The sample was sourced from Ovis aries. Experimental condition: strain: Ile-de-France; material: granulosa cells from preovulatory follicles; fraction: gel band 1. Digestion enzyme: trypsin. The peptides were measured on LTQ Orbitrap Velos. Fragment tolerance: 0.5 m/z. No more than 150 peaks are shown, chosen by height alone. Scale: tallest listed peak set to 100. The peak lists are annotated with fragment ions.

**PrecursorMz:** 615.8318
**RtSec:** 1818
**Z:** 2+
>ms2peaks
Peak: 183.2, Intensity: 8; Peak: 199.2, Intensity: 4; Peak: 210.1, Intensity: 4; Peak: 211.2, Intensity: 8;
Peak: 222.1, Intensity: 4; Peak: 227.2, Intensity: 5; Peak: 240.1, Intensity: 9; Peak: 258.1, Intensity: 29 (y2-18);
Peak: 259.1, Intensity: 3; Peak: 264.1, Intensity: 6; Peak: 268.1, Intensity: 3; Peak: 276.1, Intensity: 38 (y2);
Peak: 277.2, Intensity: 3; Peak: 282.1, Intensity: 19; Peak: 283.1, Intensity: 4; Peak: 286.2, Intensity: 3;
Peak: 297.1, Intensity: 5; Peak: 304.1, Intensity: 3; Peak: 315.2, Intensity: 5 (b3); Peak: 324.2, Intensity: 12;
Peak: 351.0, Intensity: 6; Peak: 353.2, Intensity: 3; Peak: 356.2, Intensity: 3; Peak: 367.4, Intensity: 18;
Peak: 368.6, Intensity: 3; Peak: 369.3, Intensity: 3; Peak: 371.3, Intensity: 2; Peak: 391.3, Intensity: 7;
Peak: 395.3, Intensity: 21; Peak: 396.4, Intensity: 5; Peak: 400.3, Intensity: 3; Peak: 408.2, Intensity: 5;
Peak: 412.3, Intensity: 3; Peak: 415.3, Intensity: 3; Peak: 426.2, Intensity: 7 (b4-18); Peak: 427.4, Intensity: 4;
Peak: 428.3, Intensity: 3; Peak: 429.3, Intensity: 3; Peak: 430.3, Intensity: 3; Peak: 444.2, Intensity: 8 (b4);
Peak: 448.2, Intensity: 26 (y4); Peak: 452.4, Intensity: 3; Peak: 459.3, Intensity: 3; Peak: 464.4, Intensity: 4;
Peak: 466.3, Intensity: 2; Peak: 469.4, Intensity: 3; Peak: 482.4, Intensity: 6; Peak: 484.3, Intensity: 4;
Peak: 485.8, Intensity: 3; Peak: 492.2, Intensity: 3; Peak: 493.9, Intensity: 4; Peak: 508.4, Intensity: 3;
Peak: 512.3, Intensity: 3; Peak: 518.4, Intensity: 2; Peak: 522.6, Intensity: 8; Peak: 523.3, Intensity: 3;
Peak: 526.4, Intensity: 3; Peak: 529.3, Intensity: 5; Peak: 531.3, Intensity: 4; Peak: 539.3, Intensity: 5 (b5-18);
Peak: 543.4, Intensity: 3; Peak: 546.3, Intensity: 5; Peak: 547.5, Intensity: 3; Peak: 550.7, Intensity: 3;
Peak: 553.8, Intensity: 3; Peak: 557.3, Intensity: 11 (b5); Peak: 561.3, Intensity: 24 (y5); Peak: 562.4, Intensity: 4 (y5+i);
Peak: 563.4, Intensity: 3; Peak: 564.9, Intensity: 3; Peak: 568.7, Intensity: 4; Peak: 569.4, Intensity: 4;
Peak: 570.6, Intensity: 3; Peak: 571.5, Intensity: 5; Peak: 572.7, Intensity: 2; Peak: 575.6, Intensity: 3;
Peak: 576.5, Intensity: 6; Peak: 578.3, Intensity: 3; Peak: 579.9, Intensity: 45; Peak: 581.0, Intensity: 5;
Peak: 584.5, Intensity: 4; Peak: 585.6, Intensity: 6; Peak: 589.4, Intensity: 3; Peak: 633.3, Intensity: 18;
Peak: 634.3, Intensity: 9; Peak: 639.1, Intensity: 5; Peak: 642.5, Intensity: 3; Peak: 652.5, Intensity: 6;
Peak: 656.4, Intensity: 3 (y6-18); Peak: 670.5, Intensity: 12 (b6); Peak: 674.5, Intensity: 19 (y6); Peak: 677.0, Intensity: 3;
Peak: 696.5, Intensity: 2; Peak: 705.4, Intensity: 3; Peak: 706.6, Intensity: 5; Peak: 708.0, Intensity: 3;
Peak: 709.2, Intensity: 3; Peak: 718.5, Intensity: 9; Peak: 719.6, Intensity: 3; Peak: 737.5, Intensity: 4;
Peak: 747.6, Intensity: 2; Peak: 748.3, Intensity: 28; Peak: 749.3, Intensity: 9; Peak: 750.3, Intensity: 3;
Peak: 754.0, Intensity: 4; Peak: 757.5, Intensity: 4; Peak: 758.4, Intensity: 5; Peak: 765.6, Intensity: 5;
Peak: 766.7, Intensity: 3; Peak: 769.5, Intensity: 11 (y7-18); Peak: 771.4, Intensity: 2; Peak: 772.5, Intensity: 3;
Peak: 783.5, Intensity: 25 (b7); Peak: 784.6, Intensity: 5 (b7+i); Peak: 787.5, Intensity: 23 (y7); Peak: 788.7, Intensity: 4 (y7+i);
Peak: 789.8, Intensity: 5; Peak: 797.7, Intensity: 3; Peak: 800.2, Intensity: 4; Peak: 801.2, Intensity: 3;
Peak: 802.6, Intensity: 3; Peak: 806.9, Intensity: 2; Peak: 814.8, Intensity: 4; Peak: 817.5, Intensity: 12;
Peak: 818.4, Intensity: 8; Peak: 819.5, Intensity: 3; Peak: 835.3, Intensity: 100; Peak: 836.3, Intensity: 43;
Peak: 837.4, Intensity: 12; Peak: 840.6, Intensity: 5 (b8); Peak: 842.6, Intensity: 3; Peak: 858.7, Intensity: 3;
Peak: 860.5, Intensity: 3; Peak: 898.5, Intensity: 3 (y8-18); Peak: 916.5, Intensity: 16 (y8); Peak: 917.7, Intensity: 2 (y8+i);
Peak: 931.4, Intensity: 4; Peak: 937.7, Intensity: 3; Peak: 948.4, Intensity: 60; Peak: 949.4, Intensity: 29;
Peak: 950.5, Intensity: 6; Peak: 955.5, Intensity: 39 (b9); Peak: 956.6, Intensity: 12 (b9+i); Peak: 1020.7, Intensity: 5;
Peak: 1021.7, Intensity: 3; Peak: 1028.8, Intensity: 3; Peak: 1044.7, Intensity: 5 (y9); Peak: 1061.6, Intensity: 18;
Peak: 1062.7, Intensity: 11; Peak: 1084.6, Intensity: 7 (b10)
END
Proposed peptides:
* GEKELLIGN[+0.9840]EK | 99%
Mods: deamidation on N9 | Chemical formula: C53H91N13O20 | Error: -1.0 ppm | Matched intensity: 29% | Bonds covered: 9 of 10 | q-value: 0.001 | Residues the ladder does not order: G1-E2